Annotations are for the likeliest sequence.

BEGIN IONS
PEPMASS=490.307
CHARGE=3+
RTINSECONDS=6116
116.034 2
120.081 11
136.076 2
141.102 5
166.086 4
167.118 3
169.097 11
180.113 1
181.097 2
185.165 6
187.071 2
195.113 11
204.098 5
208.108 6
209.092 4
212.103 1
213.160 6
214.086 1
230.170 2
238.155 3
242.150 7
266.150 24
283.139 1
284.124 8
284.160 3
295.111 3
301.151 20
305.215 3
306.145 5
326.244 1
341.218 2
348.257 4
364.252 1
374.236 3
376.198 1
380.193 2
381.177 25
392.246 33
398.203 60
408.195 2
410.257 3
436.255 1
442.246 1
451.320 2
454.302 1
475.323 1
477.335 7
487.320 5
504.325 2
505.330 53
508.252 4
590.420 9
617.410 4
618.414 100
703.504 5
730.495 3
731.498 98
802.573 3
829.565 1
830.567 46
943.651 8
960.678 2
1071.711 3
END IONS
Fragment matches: 204.098 is y2, 301.151 is y3, 398.203 is y4, 392.246 is b1, 505.330 is b2, 618.414 is b3, 731.498 is b4, 830.567 is b5, 943.651 is b6, 1071.711 is b7, 116.034 is y1-NH3, 187.071 is y2-NH3, 283.139 is y3-H2O, 284.124 is y3-NH3, 380.193 is y4-H2O, 381.177 is y4-NH3, 487.320 is b2-H2O, 364.252 is a1, 477.335 is a2, 590.420 is a3, 703.504 is a4, 802.573 is a5, 141.102 is internal-PA-CO, 167.118 is internal-PP-CO, 169.097 is internal-PA, 185.165 is internal-LV-CO, 195.113 is internal-PP, 213.160 is internal-LV, 242.150 is internal-LQ, 266.150 is internal-PPA, 326.244 is internal-LLV, 341.218 is internal-VLQ, 436.255 is internal-LQPP, 454.302 is internal-LVLQ, 305.215 is whole tag
Candidate: [+304.2071]-SLLLVLQPPAN
How sure: firm
Competing matches: none found
Mods: a TMTpro tag on the N-terminus
Calculated mass: 1467.8986 Da
Cleavages seen: 9 of 10
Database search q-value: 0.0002
Protein match: Alpha-mannosidase 2C1 (Man2c1, P21139)
Residues: 1030-1040
Species: Rattus norvegicus
Residues the ladder does not order: A10-N11

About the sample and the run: Species: Rattus norvegicus. The sample: material: hippocampus; time: young adult (8 weeks old at start); tmt mix: ethanol gavage and water gavage rats; fraction: 22. Proteolysis: trypsin. Spectra from Q Exactive HF.